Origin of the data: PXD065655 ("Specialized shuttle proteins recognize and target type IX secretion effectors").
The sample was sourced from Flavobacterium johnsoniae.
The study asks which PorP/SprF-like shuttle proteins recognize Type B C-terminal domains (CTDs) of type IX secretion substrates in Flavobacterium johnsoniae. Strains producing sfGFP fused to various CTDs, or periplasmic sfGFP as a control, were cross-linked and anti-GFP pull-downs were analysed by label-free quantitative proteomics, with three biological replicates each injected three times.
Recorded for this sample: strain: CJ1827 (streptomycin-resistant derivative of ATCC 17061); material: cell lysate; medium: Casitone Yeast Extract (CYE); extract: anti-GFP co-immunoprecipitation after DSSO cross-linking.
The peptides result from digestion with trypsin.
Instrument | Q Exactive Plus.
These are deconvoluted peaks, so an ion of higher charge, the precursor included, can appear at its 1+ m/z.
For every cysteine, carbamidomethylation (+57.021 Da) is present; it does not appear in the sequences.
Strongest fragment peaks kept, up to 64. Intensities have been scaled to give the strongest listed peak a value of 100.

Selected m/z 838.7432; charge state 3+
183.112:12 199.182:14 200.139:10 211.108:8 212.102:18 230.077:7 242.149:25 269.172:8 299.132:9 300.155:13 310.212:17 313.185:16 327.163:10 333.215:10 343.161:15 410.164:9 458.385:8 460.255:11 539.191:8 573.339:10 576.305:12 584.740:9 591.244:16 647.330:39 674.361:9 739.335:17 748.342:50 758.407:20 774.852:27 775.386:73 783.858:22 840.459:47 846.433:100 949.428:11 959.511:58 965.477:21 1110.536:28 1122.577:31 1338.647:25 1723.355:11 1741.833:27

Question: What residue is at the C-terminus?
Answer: Lysine (K)

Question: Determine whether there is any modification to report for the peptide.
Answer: Modifications to report: none.

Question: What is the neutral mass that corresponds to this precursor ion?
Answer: The value is 2513.208 Da, the product of (m/z − 1.00728) and 3.

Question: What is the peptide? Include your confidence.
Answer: {"LQAFIDNYPNSEYLAQANESVK": "99%"}

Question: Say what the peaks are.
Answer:
mz,ion
212.102,PN internal
230.077,DN internal
242.149,b_2
299.132,PNS internal
313.185,b_3
333.215,y_3
343.161,IDN internal
460.255,b_4
573.339,b_5
576.305,y_5
591.244,PNSEY internal
647.330,y_6
775.386,y_7
846.433,y_8
959.511,y_9
965.477,b_8
1122.577,y_10
1338.647,y_12

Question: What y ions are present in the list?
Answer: y3, y5, y6, y7, y8, y9, y10 and y12.

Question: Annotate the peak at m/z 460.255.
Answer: Ion b_4 is the peak at m/z 460.255: the first 4 residues (LQAF), charge 1+.